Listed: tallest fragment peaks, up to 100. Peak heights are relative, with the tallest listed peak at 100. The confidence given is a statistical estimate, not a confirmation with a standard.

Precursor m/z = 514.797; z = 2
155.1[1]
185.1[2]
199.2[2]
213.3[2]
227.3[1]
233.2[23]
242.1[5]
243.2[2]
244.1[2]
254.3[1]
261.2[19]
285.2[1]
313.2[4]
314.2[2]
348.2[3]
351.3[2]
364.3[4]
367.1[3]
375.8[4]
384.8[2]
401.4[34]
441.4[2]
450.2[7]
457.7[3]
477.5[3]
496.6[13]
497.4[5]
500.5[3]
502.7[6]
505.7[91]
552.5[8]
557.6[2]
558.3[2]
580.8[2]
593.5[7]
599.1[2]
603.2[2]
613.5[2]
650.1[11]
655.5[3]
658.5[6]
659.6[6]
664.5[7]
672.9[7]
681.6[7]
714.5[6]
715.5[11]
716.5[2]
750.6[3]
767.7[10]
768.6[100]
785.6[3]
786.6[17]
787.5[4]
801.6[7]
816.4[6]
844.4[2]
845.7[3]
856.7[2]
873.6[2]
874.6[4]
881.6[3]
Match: FLSEGQIVK[Label:13C(6)15N(2)]
P(correct): 0.99
PTMs: a heavy SILAC label on K9; Molecular formula: C41[13C]6H77N9[15N]2O14; Theoretical neutral mass: 1027.5793 Da; Bonds covered: 5 of 8; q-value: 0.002
Interpreted peaks:
- y5, 552.5
- y6, 681.6
- y7, 768.6
- y8, 881.6
- b2, 261.2
- b3, 348.2
- b8, 874.6
- y6-NH3, 664.5
- y7-H2O, 750.6
- a2, 233.2
- parent-H2O++, 505.7

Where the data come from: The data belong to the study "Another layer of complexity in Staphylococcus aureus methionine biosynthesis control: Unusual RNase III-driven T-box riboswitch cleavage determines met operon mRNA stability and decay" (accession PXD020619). Species sampled: Staphylococcus aureus subsp. aureus str. Newman. The sample was digested using trypsin. Low-resolution MS/MS; allow 0.5 m/z on fragment masses.